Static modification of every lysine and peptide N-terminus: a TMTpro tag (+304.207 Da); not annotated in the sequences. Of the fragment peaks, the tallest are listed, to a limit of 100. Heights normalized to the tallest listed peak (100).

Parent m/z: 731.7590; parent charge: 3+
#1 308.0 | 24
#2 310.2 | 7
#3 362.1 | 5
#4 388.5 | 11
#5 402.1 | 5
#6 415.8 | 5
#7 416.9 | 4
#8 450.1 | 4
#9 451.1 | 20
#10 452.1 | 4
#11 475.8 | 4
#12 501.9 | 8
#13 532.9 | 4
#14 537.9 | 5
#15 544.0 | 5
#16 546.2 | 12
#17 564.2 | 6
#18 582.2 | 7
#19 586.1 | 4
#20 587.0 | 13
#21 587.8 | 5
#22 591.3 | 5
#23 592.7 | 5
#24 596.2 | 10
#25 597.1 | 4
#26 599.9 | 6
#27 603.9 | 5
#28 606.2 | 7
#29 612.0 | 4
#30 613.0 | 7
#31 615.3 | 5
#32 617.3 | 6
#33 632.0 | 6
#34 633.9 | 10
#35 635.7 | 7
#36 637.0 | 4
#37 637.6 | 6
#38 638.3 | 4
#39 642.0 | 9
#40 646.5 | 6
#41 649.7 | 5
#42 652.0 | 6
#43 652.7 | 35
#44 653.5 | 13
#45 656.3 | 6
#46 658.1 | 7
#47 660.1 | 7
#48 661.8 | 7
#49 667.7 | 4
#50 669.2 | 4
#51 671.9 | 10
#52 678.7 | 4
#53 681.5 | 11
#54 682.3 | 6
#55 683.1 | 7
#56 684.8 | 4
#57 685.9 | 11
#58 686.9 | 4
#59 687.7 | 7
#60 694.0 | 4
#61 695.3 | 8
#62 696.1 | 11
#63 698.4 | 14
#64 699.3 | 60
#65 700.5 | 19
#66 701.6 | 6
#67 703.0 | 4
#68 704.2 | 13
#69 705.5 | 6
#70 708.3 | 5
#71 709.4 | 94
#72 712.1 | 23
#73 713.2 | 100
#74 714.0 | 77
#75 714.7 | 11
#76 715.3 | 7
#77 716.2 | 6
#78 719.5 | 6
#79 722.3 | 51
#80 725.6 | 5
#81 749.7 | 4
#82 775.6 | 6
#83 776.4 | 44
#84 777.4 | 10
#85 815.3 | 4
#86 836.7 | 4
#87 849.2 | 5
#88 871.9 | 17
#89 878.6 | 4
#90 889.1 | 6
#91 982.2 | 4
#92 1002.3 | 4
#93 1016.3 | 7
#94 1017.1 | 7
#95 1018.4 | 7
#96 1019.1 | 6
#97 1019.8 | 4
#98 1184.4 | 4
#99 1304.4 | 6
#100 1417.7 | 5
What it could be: {"SENLENTVIIPDIK": 0.90}
Mods: only the fixed ones; Molecular formula: C85[13C]14H167N19[15N]4O31; Theoretical neutral mass: 2192.2549 Da; Precursor mass error: +0.1 ppm; From protein: E3 ubiquitin-protein ligase MYCBP2 (MYCBP2, O75592); Protein positions: 127-140; Taxon: Homo sapiens; Stretches of unproven order: S1-V8, P11-I13
Peak assignments: 451.1 = y(1) | 452.1 = y(1) iso1 | 596.2 = b(8)++ | 617.3 = b(3)-H2O | 652.7 = b(9)++ | 709.4 = b(10)++ | 714.7 = y(10)-H2O++ | 776.4 = y(4) | 777.4 = y(4) iso1 | 871.9 = b(13)++ | 1417.7 = b(10)

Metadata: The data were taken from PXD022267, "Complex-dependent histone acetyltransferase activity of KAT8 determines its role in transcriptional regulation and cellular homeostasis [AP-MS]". The origin of the sample is Homo sapiens. The study examines how the acetyltransferase KAT8 acts within the NSL and MSL complexes in human cells. For this interactome part, FLAG-tagged NSL complex members (KANSL2, KANSL3, KAT8) were immunoprecipitated from THP-1 cells and compared with parental THP-1 cells, four replicates each, multiplexed with TMTpro. Sample conditions: strain: THP-1; material: cells, anti-FLAG immunoprecipitate; treatment: anti-FLAG pull-down; mixed bait: parental, FLAG-KANSL2, FLAG-KANSL3, FLAG-KAT8. The digesting enzyme was trypsin. The mass spectrometer used was Orbitrap Fusion Lumos, with CID as the fragmentation method. Fragment masses are of low resolution, good to about 0.5 m/z.